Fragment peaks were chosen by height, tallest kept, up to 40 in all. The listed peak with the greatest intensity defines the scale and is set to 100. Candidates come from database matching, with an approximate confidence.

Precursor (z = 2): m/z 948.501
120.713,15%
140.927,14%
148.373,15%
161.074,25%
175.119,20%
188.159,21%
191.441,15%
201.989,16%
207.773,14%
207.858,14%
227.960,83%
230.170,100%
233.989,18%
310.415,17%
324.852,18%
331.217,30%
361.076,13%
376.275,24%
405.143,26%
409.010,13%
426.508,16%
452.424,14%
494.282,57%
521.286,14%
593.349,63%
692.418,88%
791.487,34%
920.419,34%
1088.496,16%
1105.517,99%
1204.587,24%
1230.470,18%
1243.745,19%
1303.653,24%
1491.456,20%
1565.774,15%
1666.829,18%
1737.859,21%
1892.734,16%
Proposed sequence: [TMT6plex]-TYVVVPQNNGFC[Carbamidomethyl]IR (prob. 0.90)
Mods: a TMT 6/10/11-plex tag on the N-terminus and carbamidomethylation on C12; Formula: C82[13C]4H135N22[15N]O23S; Calculated monoisotopic mass: 1894.9926 Da; Matched intensity: 51%; Backbone bonds with an ion: 6 of 13; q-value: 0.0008; Source protein: Nuclear RNA export factor 1 (sbr, Q9U1H9); Protein's organism: Drosophila melanogaster; Precursor neutral mass: 1894.987 Da; Order not fixed by the main ion series: P6-I13
Assigned peaks: 175.12 = y1 | 1105.52 = y9 | 1204.59 = y10 | 1303.65 = y11 | 1565.77 = y13 | 331.22 = b1 | 494.28 = b2 | 593.35 = b3 | 692.42 = b4 | 791.49 = b5 | 1088.50 = y9-NH3 | 230.17 = intact tag

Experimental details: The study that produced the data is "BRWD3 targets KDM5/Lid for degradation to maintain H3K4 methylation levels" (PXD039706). Sample species: Drosophila melanogaster. Sample conditions: material: embryos; time: 18-24 h after egg laying; extract: anti-HA immunoprecipitation; mixed conditions: BRWD3-HA IP and Oregon-R control IP, 3 replicates each. The protease here was trypsin. Peptides were fragmented with HCD and the spectra were recorded on Orbitrap Fusion.